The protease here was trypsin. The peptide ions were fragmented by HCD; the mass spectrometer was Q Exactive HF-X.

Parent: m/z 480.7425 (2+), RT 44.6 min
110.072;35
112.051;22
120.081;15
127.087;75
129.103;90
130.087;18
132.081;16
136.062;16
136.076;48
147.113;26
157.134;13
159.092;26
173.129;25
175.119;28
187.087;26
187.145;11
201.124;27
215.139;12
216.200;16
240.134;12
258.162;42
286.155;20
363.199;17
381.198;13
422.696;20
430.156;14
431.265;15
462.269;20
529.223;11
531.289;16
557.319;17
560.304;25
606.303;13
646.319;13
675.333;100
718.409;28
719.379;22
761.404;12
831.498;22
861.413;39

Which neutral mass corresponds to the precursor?
Neutral mass = 2 × (m/z − 1.00728) = 959.470 Da.

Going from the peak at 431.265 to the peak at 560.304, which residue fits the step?
The observed gap, 129.039, agrees with the residue mass of glutamate (E), 129.043.

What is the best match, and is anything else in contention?
  VWDEANVK 99%

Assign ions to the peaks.
y6 at 675.333 | y1-H2O at 129.103 | a2 at 258.162 | y7 at 861.413 | y1 at 147.113 | immonium W at 159.092 | y5 at 560.304 | b2 at 286.155 | y7-NH3²⁺ at 422.696 | y1-NH3 at 130.087 | y4 at 431.265 | int DEAN at 430.156

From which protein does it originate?
Serine dehydratase-like (Sdsl, Q8R238), residues 119 to 126.